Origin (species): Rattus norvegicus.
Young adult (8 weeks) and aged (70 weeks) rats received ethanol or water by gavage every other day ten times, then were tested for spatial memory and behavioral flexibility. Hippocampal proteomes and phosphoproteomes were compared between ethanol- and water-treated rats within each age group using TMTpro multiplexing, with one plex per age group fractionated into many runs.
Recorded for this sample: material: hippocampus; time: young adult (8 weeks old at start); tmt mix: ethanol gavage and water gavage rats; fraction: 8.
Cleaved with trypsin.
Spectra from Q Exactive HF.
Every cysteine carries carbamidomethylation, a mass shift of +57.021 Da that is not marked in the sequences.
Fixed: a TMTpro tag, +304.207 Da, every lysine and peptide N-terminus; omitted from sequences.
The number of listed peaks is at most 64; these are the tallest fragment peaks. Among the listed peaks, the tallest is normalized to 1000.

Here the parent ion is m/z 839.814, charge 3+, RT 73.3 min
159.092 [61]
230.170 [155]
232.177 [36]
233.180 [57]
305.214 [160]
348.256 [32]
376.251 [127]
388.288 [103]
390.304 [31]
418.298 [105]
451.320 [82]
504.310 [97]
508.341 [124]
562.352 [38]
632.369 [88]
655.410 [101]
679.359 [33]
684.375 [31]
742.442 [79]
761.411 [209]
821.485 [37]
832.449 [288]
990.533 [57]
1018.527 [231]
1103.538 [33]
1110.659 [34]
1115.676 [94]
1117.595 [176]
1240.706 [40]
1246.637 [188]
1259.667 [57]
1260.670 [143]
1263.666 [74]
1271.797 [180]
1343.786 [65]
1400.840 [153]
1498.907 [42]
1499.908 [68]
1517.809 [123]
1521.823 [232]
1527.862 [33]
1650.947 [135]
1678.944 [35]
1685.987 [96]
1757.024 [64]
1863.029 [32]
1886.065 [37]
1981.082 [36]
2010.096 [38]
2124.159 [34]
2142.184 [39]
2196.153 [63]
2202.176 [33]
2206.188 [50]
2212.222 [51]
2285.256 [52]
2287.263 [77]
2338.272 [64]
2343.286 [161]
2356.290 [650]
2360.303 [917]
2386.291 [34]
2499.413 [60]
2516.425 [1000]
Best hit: AQQEAWVEKPSFGK
Conf.: confident, 99%
Other candidates: -
Cleavages seen: 13 of 13
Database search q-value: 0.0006
From protein: Rho GTPase-activating protein 44 (Arhgap44, F1LQX4)
Matched peaks:
159.092 [61] immonium W
230.170 [155] unknown
232.177 [36] unknown
233.180 [57] unknown
305.214 [160] intact tag
348.256 [32] a1
376.251 [127] b1
388.288 [103] unknown
390.304 [31] unknown
418.298 [105] unknown
451.320 [82] y1
504.310 [97] b2
508.341 [124] y2
562.352 [38] unknown
632.369 [88] b3
655.410 [101] y3
679.359 [33] unknown
684.375 [31] unknown
742.442 [79] y4
761.411 [209] b4
821.485 [37] y5-H2O
832.449 [288] b5
990.533 [57] a6
1018.527 [231] b6
1103.538 [33] unknown
1110.659 [34] unknown
1115.676 [94] unknown
1117.595 [176] b7
1240.706 [40] unknown
1246.637 [188] b8
1259.667 [57] unknown
1260.670 [143] unknown
1263.666 [74] unknown
1271.797 [180] y6
1343.786 [65] unknown
1400.840 [153] y7
1498.907 [42] unknown
1499.908 [68] y8
1517.809 [123] unknown
1521.823 [232] unknown
1527.862 [33] unknown
1650.947 [135] a9
1678.944 [35] b9
1685.987 [96] y9
1757.024 [64] y10
1863.029 [32] b11
1886.065 [37] y11
1981.082 [36] unknown
2010.096 [38] b12
2124.159 [34] y13-H2O
2142.184 [39] y13
2196.153 [63] unknown
2202.176 [33] unknown
2206.188 [50] unknown
2212.222 [51] unknown
2285.256 [52] unknown
2287.263 [77] unknown
2338.272 [64] unknown
2343.286 [161] unknown
2356.290 [650] unknown
2360.303 [917] unknown
2386.291 [34] unknown
2499.413 [60] unknown
2516.425 [1000] unknown